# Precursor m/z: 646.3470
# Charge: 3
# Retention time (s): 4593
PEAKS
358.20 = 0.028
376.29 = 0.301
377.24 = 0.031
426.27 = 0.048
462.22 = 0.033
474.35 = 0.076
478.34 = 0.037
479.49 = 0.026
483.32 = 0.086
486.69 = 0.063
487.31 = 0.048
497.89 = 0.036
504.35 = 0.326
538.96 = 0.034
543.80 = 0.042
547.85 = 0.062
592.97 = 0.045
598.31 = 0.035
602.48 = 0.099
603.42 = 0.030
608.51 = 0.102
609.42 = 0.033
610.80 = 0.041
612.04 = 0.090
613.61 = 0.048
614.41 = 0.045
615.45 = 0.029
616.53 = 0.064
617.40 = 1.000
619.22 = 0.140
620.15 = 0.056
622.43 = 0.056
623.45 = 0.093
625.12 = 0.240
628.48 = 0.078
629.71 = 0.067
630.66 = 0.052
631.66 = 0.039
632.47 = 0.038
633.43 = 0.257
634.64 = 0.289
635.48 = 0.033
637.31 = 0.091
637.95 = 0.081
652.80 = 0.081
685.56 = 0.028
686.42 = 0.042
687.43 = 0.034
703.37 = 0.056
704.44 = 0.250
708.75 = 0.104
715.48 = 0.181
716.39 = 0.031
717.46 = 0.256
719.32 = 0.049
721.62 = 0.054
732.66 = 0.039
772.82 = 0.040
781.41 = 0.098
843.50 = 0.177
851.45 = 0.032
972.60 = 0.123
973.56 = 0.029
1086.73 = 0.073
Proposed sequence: [TMT6plex]-MIQIQENM[Oxidation]AEQK[TMT6plex]
Confidence: near certain
Modified residues: a TMT 6/10/11-plex tag on the N-terminus, oxidation on M8 and a TMT 6/10/11-plex tag on K12
Theoretical neutral mass: 1936.0164 Da
Precursor mass error: +1.4 ppm
Matched intensity: 61%
Bonds covered: 10 of 11
Source protein: PHD finger protein 14 (PHF14, O94880)
Residues: 630-641
Species: Homo sapiens
Neutral mass: 1936.019 Da
Peaks accounted for:
y1 376.29
y2 504.35
y3 633.43
y4 704.44
y5 851.45
y6++ 483.32
y7++ 547.85
y8++ 612.04
b2 474.35
b3 602.48
b4 715.48
b5 843.50
b6 972.60
b7 1086.73
b7++ 543.80
b8++ 617.40
b9++ 652.80
b10++ 717.46
b11++ 781.41
y4-H2O 686.42
b8-H2O++ 608.51
y1 M+1 377.24
b3 M+1 603.42
b4 M+1 716.39
b6 M+1 973.56

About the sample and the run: The origin of the sample is Homo sapiens. Recorded for this sample: run type: fraction series; strain: Jurkat; material: cells; health: T-cell acute lymphoblastic leukemia cell line; time: 4 hours; tmt channels: vehicle (DMSO) x3, ALV1 1 µM, ALV2 1 µM; fraction: 12. Protease: trypsin. Acquisition details: instrument Orbitrap Fusion Lumos, fragmentation CID. Fragment tolerance: 0.5 m/z.